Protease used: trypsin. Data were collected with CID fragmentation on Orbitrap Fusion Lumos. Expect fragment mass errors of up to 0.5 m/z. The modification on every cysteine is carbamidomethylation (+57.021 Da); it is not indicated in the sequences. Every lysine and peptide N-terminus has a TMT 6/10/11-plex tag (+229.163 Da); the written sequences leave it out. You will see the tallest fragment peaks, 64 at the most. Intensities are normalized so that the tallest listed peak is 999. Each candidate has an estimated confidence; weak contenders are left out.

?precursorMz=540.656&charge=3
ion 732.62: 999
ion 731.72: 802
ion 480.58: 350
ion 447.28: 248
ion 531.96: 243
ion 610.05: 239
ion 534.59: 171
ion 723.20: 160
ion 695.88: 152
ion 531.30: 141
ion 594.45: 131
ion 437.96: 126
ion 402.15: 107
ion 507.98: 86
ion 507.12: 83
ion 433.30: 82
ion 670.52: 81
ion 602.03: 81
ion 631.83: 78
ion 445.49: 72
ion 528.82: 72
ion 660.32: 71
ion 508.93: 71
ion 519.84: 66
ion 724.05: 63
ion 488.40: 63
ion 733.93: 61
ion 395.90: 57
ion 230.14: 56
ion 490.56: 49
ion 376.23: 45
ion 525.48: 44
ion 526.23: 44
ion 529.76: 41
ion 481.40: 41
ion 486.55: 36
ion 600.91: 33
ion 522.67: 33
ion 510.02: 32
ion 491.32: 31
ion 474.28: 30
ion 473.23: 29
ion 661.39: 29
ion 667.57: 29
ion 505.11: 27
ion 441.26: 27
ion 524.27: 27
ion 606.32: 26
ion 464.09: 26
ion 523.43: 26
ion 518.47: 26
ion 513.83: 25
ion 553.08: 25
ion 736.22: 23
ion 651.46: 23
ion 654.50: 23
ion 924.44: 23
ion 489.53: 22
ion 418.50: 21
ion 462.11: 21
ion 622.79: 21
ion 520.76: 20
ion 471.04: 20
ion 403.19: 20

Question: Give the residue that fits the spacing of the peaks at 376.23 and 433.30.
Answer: The gap equals 57.07 and corresponds to glycine (G), which has a residue mass of 57.02.

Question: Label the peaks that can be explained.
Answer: 376.23 is y1; 433.30 is y2; 480.58 is y5++; 610.05 is y7++; 667.57 is y8++; 402.15 is b2; 531.30 is b3; 660.32 is b4; 594.45 is b7++; 534.59 is precursor-H2O+++; 403.19 is b2 13C; 661.39 is b4 13C

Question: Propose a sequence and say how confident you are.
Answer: GDEEAVKGK [confident, 99%]

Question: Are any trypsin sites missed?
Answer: 1 altogether: after K7.